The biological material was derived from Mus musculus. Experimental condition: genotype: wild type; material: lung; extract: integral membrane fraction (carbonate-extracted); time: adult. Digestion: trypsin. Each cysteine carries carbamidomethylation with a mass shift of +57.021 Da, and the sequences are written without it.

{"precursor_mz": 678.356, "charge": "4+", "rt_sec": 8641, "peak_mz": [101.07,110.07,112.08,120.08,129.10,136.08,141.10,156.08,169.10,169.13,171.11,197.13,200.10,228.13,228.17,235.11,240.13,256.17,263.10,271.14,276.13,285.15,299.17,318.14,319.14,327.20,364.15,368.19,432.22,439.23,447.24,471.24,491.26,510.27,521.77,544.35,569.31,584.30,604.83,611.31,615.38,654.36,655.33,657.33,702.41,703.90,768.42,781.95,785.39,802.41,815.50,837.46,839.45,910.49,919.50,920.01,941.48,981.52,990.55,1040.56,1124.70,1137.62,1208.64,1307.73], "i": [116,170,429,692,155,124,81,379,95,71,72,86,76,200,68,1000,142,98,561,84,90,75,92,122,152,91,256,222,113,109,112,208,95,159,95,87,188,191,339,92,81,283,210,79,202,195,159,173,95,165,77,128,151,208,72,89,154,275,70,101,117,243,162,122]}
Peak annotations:
101.07,Q immonium
110.07,H immonium
120.08,F immonium
136.08,Y immonium
141.10,internal PA-CO
156.08,y1
169.10,internal PA
171.11,internal VA
200.10,internal AQ
228.13,internal VAG
228.17,internal K[Formyl]V-CO
235.11,a2
240.13,internal PAA
256.17,internal K[Formyl]V
263.10,b2
271.14,internal AAQ
276.13,internal FQ
285.15,internal QK[Formyl]
299.17,internal AGVA
319.14,y2
327.20,internal VVAG
364.15,b3
368.19,internal PAAQ
432.22,internal FQK[Formyl]
439.23,internal PAAQA
447.24,y3
491.26,y9 2+
510.27,internal PAAQAA
569.31,y11 2+
584.30,y4
604.83,y12 2+
654.36,y13 2+
655.33,y5
703.90,y14 2+
768.42,y6
781.95,y15 2+
837.46,y16-NH3 2+
839.45,y7
910.49,y8
919.50,y17 2+
920.01,y17 2+ 13C
981.52,y9
990.55,y19 2+
1137.62,y11
1208.64,y12
1307.73,y13
ID: DFTPAAQAAFQK[Formyl]VVAGVAAALAHKYH
Match confidence: 90%
Competing matches: n/a
Modifications: formylation on K12 | Monoisotopic mass: 2709.4027 Da | Share of listed intensity explained: 78% | Neutral mass: 2709.395 Da